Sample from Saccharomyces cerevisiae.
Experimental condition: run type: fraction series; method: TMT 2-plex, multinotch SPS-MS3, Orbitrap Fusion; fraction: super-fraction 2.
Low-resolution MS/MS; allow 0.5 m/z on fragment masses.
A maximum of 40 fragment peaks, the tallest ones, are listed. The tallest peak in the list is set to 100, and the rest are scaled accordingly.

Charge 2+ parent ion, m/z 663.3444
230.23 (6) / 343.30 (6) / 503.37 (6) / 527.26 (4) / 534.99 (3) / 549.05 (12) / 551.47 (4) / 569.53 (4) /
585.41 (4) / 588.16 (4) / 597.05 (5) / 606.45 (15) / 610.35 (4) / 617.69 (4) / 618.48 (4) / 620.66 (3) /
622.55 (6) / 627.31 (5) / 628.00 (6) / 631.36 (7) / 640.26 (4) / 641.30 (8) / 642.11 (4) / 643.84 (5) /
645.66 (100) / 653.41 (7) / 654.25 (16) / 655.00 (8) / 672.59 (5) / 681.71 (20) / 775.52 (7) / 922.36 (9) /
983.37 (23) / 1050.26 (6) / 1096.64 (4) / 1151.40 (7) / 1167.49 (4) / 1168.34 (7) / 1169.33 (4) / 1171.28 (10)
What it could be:
  (+229.16)-IC(+57.02)GQSFQTR - 0.99
Modifications: a TMT 6/10/11-plex tag on the N-terminus and carbamidomethylation on C2 | Monoisotopic mass: 1324.6761 Da | Mass error: -1.4 ppm | Explained intensity: 20% | Organism: Saccharomyces cerevisiae | Residues whose order the peaks leave open: G3-S5, Q7-T8
Ions assigned: 343.30: b1; 503.37: b2; 654.25: prec-H2O(2+); 775.52: b5; 922.36: b6; 983.37: y8; 1151.40: b8